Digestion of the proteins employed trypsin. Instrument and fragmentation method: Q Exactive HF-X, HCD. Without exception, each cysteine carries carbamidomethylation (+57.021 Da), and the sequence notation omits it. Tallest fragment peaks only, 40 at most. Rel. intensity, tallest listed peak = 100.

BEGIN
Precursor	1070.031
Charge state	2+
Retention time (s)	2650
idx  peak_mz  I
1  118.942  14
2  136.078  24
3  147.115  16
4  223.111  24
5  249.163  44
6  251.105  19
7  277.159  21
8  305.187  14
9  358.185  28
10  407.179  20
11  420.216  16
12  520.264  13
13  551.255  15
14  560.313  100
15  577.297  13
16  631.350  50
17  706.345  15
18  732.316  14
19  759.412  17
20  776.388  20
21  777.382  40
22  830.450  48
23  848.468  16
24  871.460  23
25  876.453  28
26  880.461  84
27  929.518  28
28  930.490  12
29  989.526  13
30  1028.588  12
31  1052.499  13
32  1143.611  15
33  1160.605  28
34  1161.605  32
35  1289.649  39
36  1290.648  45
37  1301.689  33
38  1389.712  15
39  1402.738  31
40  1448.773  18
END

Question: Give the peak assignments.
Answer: 136.078: Imm-Y, 147.115: y1, 223.111: a2, 251.105: b2, 305.187: y3, 358.185: PLM[Oxidation] internal, 560.313: y6, 631.350: y7, 759.412: y8, 830.450: y9, 871.460: y18-18^2, 880.461: y18^2, 929.518: y10, 1028.588: y11, 1143.611: y12, 1301.689: y14, 1402.738: y15

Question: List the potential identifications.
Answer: SYEPLM[Oxidation]TGTDVVAQAPTGTGK
Confidence: very strong
Could also be: n/a

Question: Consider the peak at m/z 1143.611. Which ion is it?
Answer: You are looking at y12 at m/z 1143.611, which corresponds to the last 12 residues (DVVAQAPTGTGK), charge 1+.

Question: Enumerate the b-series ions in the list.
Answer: b2.

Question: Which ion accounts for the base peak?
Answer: m/z 560.313 = y6; the last 6 residues (PTGTGK), charge 1+.